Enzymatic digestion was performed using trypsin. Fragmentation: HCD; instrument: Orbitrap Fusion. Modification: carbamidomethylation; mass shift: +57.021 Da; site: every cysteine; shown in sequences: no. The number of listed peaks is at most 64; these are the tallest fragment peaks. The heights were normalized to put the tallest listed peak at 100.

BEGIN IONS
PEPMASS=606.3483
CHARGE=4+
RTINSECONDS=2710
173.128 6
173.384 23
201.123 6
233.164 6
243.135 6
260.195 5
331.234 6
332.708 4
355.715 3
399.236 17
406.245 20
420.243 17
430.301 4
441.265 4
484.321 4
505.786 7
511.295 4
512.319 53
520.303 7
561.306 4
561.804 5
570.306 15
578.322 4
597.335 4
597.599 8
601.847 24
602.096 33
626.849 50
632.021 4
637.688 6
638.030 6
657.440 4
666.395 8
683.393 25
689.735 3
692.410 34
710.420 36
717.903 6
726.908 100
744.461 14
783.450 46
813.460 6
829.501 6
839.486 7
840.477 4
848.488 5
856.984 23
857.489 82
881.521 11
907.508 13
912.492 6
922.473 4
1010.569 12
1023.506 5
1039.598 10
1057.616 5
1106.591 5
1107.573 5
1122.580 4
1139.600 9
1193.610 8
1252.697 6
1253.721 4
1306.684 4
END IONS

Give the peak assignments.
260.20: y(2); 331.23: y(3); 430.30: y(4); 744.46: y(7); 881.52: y(8); 441.27: y(8)++; 1010.57: y(9); 505.79: y(9)++; 1139.60: y(10); 570.31: y(10)++; 1252.70: y(11); 626.85: y(11)++; 683.39: y(12)++; 726.91: y(13)++; 783.45: y(14)++; 856.98: y(15)++; 907.51: y(16)++; 637.69: y(17)+++; 399.24: b(3); 512.32: b(4); 710.42: b(6); 355.72: b(6)++; 857.49: b(7); 1057.62: b(9); 1122.58: y(10)-NH3; 561.31: y(10)-H2O++; 717.90: y(13)-H2O++; 692.41: b(6)-H2O; 839.49: b(7)-H2O; 420.24: b(7)-H2O++; 1039.60: b(9)-H2O; 520.30: b(9)-H2O++; 484.32: a(4); 601.85: parent-H2O++++; 602.10: parent-NH3++++; 173.13: LS-CO internal; 201.12: LS internal; 243.14: IE internal; 561.80: y(10)-H2O++ isotope

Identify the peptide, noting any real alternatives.
RIEIPTFLSLLEEHSNIVAIK
Confidence: confident
Other possibilities: none close